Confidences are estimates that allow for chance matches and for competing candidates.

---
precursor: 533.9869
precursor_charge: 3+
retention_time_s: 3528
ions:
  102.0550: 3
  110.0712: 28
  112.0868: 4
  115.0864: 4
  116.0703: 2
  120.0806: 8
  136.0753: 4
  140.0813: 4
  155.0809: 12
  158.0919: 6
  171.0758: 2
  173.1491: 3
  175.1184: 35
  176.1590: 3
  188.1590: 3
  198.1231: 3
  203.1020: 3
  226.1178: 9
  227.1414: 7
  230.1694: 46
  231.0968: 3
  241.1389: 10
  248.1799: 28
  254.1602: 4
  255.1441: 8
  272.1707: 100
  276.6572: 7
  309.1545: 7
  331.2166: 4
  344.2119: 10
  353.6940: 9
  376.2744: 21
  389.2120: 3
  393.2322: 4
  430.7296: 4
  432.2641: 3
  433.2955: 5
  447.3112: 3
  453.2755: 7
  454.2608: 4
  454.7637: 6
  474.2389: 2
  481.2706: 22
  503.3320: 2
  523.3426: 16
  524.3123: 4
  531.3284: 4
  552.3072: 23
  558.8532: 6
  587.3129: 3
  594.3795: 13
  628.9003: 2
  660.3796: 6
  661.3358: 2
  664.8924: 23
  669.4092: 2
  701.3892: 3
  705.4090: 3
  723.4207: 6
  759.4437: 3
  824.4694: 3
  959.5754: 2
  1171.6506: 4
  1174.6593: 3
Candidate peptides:
1. (tmt)-TTVEVK(tmt)PDPR (confidence 0.99)
Monoisotopic mass: 1598.9398 Da
Precursor mass error: -0.5 ppm
Cleavages seen: 8 of 9
Assignments:
m/z 175.1184: y1
m/z 272.1707: y2
m/z 331.2166: b1
m/z 432.2641: b2
m/z 531.3284: b3
m/z 660.3796: b4
m/z 759.4437: b5
m/z 558.8532: b6(2+)
m/z 664.8924: b8(2+)
m/z 158.0919: y1-17
m/z 254.1602: y2-18
m/z 255.1441: y2-17
m/z 503.3320: a3
m/z 669.4092: int VK(tmt)PD
m/z 102.0550: imm. E
m/z 112.0868: imm. R-17
m/z 230.1694: tag ion
Looks chimeric with: (tmt)-NHAPGATEAFK(tmt)/3 at m/z 534.30, with y1 376.2744, b2 481.2706, y2 523.3426, b3 552.3072, y3 594.3795, y4 723.4207, y5 824.4694

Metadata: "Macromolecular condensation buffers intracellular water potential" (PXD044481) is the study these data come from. The sample originates from Mus musculus. Recorded for this sample: material: primary lung fibroblasts; tmt channels: control, hypoosmotic, hyperosmotic, low temperature, high temperature (duplicates) mixed in one run. The protease used was trypsin. Instrument = Q Exactive; fragmentation = HCD.